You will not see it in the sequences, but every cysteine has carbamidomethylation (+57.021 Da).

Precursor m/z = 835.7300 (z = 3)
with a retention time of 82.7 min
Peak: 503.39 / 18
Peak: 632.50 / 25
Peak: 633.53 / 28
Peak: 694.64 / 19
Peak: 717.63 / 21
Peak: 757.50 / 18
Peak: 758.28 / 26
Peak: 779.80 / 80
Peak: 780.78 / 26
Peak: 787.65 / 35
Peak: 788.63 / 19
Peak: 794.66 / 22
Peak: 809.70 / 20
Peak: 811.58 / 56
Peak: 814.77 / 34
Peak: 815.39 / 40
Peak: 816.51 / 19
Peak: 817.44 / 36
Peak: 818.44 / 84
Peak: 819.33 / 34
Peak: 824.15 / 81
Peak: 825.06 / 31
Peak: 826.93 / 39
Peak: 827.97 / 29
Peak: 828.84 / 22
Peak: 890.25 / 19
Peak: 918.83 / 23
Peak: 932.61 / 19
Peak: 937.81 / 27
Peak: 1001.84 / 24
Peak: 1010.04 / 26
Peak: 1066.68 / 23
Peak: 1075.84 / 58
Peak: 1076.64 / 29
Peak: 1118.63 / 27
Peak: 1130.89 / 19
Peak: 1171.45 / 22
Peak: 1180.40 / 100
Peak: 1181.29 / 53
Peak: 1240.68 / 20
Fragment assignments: {"503.39": "y4", "632.50": "y5", "818.44": "y6", "932.61": "y7", "1118.63": "y9", "633.53": "y10^2+", "918.83": "y14^2+", "1240.68": "b10", "694.64": "b11^2+", "787.65": "b13^2+", "937.81": "b15^2+", "1001.84": "b16^2+", "1066.68": "b17^2+", "1130.89": "b18^2+", "1180.40": "b19^2+", "819.33": "y6 isotope"}
Candidate peptides: {"EALIKDMEYFFGENWEEQVK": 0.99}
Elemental formula: C115H165N25O36S
Precursor mass error: +4.5 ppm
Intensity explained: 39%
Backbone bonds with an ion: 10 of 19
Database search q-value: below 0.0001
Measured neutral mass: 2504.168 Da

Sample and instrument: The sample is from Rattus norvegicus. Conditions of this sample: material: neonatal rat cardiomyocytes, membrane protein fraction. Digested with trypsin. The mass spectrometer used for acquisition was Orbitrap Fusion Lumos. Fragment masses are of low resolution, good to about 0.5 m/z.